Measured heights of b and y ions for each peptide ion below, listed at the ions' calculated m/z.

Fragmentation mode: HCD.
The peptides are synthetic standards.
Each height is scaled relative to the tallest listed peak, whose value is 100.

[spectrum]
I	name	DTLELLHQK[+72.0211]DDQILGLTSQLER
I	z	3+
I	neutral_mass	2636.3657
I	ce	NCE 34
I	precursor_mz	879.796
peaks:
175.119 → 100 "y1",
217.082 → 16 "b2",
304.162 → 19 "y2",
330.166 → 24 "b3",
452.248 → 14 "y8++",
632.336 → 15 "y5",
733.384 → 23 "y6",
822.436 → 9 "b7",
846.468 → 10 "y7",
903.489 → 56 "y8",
1016.573 → 37 "y9",
1380.664 → 14 "b11",
1508.723 → 13 "b12"

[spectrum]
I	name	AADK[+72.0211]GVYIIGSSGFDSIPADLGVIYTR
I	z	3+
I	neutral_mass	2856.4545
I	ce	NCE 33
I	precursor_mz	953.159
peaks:
143.081 → 1 "b2",
175.119 → 7 "y1",
258.108 → 2 "b3",
276.167 → 2 "y2",
439.230 → 5 "y3",
458.225 → 3 "b4",
504.280 → 1 "y9++",
515.246 → 4 "b5",
530.787 → 1 "b10++",
552.314 → 7 "y4",
552.806 → 8 "y10++",
574.303 → 1 "b11++",
614.314 → 9 "b6",
651.382 → 2 "y5",
708.404 → 14 "y6",
777.378 → 8 "b7",
821.488 → 16 "y7",
890.462 → 10 "b8",
936.515 → 10 "y8",
961.481 → 4 "b19++",
1003.546 → 5 "b9",
1007.552 → 5 "y9",
1060.567 → 1 "b10",
1104.605 → 100 "y10",
1153.581 → 1 "b23++",
1217.689 → 3 "y11",
1234.631 → 1 "b12",
1304.721 → 5 "y12",
1419.748 → 3 "y13"

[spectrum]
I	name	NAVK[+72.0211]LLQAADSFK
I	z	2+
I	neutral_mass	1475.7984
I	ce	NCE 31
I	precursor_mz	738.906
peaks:
147.113 → 45 "y1",
186.087 → 49 "b2",
285.156 → 100 "b3",
294.181 → 3 "y2",
356.224 → 3 "b6++",
381.213 → 7 "y3",
420.253 → 4 "b7++",
485.272 → 14 "b4",
496.240 → 21 "y4",
567.277 → 17 "y5",
596.832 → 3 "y10++",
598.356 → 13 "b5",
638.314 → 13 "y6",
646.366 → 7 "y11++",
711.440 → 2 "b6",
766.373 → 24 "y7",
839.499 → 1 "b7",
879.457 → 39 "y8",
910.536 → 1 "b8",
992.541 → 31 "y9",
1192.657 → 28 "y10",
1291.726 → 5 "y11",
1362.763 → 1 "y12"

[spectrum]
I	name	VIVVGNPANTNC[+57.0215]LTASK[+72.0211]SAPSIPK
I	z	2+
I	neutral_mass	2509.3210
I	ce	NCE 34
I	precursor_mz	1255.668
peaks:
147.113 → 9 "y1",
213.160 → 70 "b2",
244.166 → 100 "y2",
312.228 → 53 "b3",
357.250 → 8 "y3",
411.297 → 4 "b4",
444.282 → 4 "y4",
468.318 → 4 "b5",
541.334 → 98 "y5",
582.361 → 8 "b6",
612.372 → 19 "y6",
679.414 → 2 "b7",
699.404 → 19 "y7",
880.946 → 2 "y16++",
899.520 → 11 "y8",
985.504 → 6 "b19++",
986.552 → 24 "y9",
1057.589 → 18 "y10",
1158.636 → 21 "y11",
1271.721 → 10 "y12",
1970.001 → 2 "b19"

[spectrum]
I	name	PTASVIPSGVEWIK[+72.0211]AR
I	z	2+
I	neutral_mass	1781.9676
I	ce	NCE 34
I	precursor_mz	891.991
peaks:
175.119 → 5 "y1",
199.108 → 6 "b2",
246.156 → 1 "y2",
270.145 → 8 "b3",
357.177 → 13 "b4",
446.272 → 2 "y3",
456.245 → 11 "b5",
559.356 → 1 "y4",
569.329 → 3 "b6",
607.830 → 2 "y10++",
745.436 → 5 "y5",
874.478 → 2 "y6",
973.547 → 1 "y7",
1030.568 → 3 "y8",
1117.600 → 4 "y9",
1214.653 → 100 "y10",
1327.737 → 20 "y11",
1426.805 → 4 "y12",
1513.837 → 4 "y13",
1584.874 → 3 "y14",
1685.922 → 1 "y15"

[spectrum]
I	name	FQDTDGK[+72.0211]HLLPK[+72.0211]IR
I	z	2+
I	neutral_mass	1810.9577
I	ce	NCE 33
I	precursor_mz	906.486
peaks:
175.119 → 29 "y1",
276.134 → 15 "b2",
288.203 → 6 "y2",
391.161 → 8 "b3",
474.803 → 5 "y7++",
585.372 → 100 "y4",
603.372 → 10 "y9++",
660.885 → 3 "y10++",
698.456 → 47 "y5",
711.409 → 9 "y11++",
768.923 → 8 "y12++",
811.540 → 40 "y6",
832.952 → 2 "y13++",
864.373 → 5 "b7",
948.599 → 55 "y7",
1001.432 → 20 "b8",
1114.516 → 15 "b9",
1148.715 → 5 "y8",
1205.736 → 23 "y9",
1227.600 → 18 "b10",
1320.763 → 10 "y10",
1421.811 → 6 "y11",
1536.838 → 15 "y12"

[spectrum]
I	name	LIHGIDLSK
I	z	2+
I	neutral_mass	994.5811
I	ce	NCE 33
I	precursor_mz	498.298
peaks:
147.113 → 29 "y1",
227.175 → 5 "b2",
234.145 → 22 "y2",
347.229 → 19 "y3",
364.234 → 18 "b3",
385.214 → 100 "y7++",
421.256 → 5 "b4",
441.756 → 13 "y8++",
462.256 → 7 "y4",
534.340 → 4 "b5",
575.340 → 8 "y5",
632.361 → 46 "y6",
649.367 → 10 "b6",
762.451 → 6 "b7",
769.420 → 41 "y7"

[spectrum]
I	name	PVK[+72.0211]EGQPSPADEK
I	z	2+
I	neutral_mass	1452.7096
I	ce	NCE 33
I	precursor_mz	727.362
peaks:
147.113 → 90 "y1",
197.128 → 20 "b2",
276.155 → 17 "y2",
391.182 → 10 "y3",
397.245 → 45 "b3",
462.219 → 4 "y4",
526.287 → 21 "b4",
559.272 → 56 "y5",
629.302 → 10 "y11++",
711.367 → 26 "b6",
743.357 → 100 "y7",
895.452 → 5 "b8",
928.437 → 51 "y9",
1057.480 → 43 "y10",
1178.569 → 5 "b11",
1257.596 → 47 "y11",
1356.664 → 10 "y12"

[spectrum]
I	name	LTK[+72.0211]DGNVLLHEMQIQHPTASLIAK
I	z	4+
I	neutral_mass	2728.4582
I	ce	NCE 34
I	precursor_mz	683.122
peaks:
147.113 → 37 "y1",
215.139 → 39 "b2",
218.150 → 44 "y2",
331.234 → 12 "y3",
400.747 → 21 "y8++",
415.255 → 4 "b3",
444.318 → 3 "y4",
469.277 → 14 "y9++",
530.282 → 5 "b4",
531.350 → 6 "y5",
568.635 → 13 "y15+++",
589.848 → 3 "y11++",
598.314 → 5 "b15+++",
602.387 → 8 "y6",
606.329 → 5 "y16+++",
644.024 → 4 "y17+++",
646.846 → 4 "b11++",
701.346 → 8 "b6",
703.435 → 16 "y7",
712.366 → 3 "b12++",
715.061 → 3 "y19+++",
719.398 → 9 "y13++",
734.068 → 11 "y20+++",
762.723 → 3 "b20+++",
772.411 → 28 "y21+++",
776.395 → 5 "b13++",
783.919 → 17 "y14++",
800.415 → 11 "b7",
800.418 → 11 "b21+++",
800.488 → 100 "y8",
839.116 → 16 "y22+++",
852.448 → 47 "y15++",
872.799 → 4 "y23+++",
908.991 → 20 "y16++",
937.547 → 23 "y9",
965.533 → 16 "y17++",
1015.067 → 4 "y18++",
1065.605 → 12 "y10",
1100.599 → 7 "y20++",
1143.581 → 5 "b20++",
1158.112 → 8 "y21++",
1178.689 → 7 "y11",
1306.748 → 4 "y12",
1437.788 → 6 "y13",
1566.831 → 4 "y14",
1703.890 → 3 "y15"

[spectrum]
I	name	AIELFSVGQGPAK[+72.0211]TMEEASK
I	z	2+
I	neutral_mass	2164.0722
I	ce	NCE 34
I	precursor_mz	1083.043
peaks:
147.113 → 12 "y1",
185.128 → 66 "b2",
234.145 → 21 "y2",
305.182 → 12 "y3",
314.171 → 100 "b3",
427.255 → 29 "b4",
434.225 → 20 "y4",
563.267 → 14 "y5",
574.324 → 7 "b5",
661.356 → 5 "b6",
694.308 → 19 "y6",
795.355 → 45 "y7",
995.471 → 21 "y8",
1066.509 → 4 "y9",
1163.561 → 39 "y10",
1220.583 → 75 "y11",
1348.641 → 8 "y12",
1405.663 → 75 "y13",
1504.731 → 14 "y14",
1591.763 → 18 "y15",
1738.832 → 9 "y16"

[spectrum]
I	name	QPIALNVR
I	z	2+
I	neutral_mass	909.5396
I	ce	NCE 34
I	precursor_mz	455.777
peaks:
175.119 → 88 "y1",
226.119 → 7 "b2",
274.187 → 7 "y2",
388.230 → 37 "y3",
501.314 → 47 "y4",
572.352 → 88 "y5",
685.436 → 100 "y6",
782.488 → 6 "y7"

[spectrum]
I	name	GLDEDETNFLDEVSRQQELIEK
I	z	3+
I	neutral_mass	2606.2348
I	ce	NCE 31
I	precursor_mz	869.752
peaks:
147.113 → 76 "y1",
171.113 → 77 "b2",
195.123 → 30 "y3++",
276.155 → 50 "y2",
286.140 → 100 "b3",
316.187 → 2 "y5++",
389.239 → 19 "y3",
502.324 → 4 "y4",
522.296 → 3 "y8++",
530.209 → 2 "b5",
615.346 → 6 "y10++",
631.366 → 14 "y5",
679.867 → 6 "y11++",
737.381 → 9 "y12++",
759.425 → 26 "y6",
793.923 → 36 "y13++",
860.887 → 11 "b15++",
867.457 → 25 "y14++",
924.479 → 33 "y15++",
975.002 → 42 "y16++",
1039.524 → 40 "y17++",
1097.037 → 57 "y18++",
1161.558 → 30 "y19++",
1219.072 → 42 "y20++",
1229.685 → 2 "y10",
1275.614 → 4 "y21++",
1358.727 → 28 "y11",
1473.754 → 7 "y12",
1477.633 → 5 "b13",
1733.907 → 6 "y14"

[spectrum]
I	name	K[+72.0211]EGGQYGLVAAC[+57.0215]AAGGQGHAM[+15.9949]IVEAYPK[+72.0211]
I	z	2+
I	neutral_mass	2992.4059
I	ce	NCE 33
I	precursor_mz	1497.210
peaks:
219.134 → 13 "y1",
316.187 → 100 "y2",
330.166 → 4 "b2",
387.187 → 5 "b3",
444.209 → 5 "b4",
479.250 → 13 "y3",
572.267 → 6 "b5",
735.331 → 7 "b6"